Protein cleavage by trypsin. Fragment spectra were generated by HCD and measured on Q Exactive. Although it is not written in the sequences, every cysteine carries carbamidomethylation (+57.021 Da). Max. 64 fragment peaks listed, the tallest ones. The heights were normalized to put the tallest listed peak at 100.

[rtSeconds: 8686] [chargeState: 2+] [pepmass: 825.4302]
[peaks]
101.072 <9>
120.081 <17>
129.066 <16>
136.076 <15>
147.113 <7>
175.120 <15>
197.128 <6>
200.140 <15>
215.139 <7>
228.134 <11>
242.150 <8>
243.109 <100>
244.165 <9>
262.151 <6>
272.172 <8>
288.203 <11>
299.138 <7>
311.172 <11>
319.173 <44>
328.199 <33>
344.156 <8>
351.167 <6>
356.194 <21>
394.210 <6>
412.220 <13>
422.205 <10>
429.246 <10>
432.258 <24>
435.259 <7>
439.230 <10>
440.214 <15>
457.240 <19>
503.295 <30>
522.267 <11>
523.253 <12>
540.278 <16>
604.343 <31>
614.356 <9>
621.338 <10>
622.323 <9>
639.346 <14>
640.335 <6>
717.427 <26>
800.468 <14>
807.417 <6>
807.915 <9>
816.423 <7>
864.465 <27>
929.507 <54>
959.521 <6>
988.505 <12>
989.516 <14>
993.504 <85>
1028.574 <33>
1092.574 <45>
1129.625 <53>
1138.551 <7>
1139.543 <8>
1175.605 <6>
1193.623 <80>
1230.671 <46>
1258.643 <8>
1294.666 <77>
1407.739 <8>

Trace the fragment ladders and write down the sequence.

Precursor m/z 825.4302 at 2+ works out to 1648.846 Da neutral mass.

Here is the y series, read from the C-terminus and starting from water plus a proton (19.018):
y1 175.120: +156.102 = R
y2 262.151: +87.031 = S
y3 319.173: +57.022 = G
y4 432.258: +113.085 = L/I
y5 503.295: +71.037 = A
y6 604.343: +101.048 = T
y7 717.427: +113.084 = L/I
y8 864.465: +147.038 = M(+15.99)
y9 993.504: +129.039 = E
y10 1092.574: +99.070 = V
y11 1193.623: +101.049 = T
y12 1294.666: +101.043 = T
From: last y ion; to: whole peptide (MH+); difference: 355.19 = a stretch that the mass alone does not identify

The b ladder begins at 1.007 (a proton) and is read from the N-terminus:
b? 129.066: +128.059 = a gap that may be Q, or A + G (this step gives no order)
b? 243.109: +114.043 = N
b? 356.194: +113.085 = L/I
b? 457.240: +101.046 = T

These steps get as far as <gap 128.059>NLTTVEM(ox)LTALGSR, leaving the gaps open. Each L may be isoleucine.

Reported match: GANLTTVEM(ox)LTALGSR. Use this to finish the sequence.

GA weighs 128.059, for the gap of 128.059.
Total: 1648.845 Da calculated, 1648.846 Da from the precursor.

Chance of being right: 0.99
Ions assigned: a2 = 101.072, b2 = 129.066, y1 = 175.120, internal-LT-18 = 197.128, internal-NL-28 = 200.140, internal-LT = 215.139, internal-NL = 228.134, internal-ALG = 242.150, b3 = 243.109, y2 = 262.151, y3 = 319.173, a4 = 328.199, b4 = 356.194, a5 = 429.246, y4 = 432.258, b5-18 = 439.230, b5-17 = 440.214, b5 = 457.240, y5 = 503.295, b6-18 = 540.278, y6 = 604.343, b7-18 = 639.346, b7-17 = 640.335, y7 = 717.427, y8-64 = 800.468, prec-18(2+) = 816.423, y8 = 864.465, y9-64 = 929.507, y9 = 993.504, y10-64 = 1028.574, y10 = 1092.574, y11-64 = 1129.625, y11-18 = 1175.605, y11 = 1193.623, y12-64 = 1230.671, y12 = 1294.666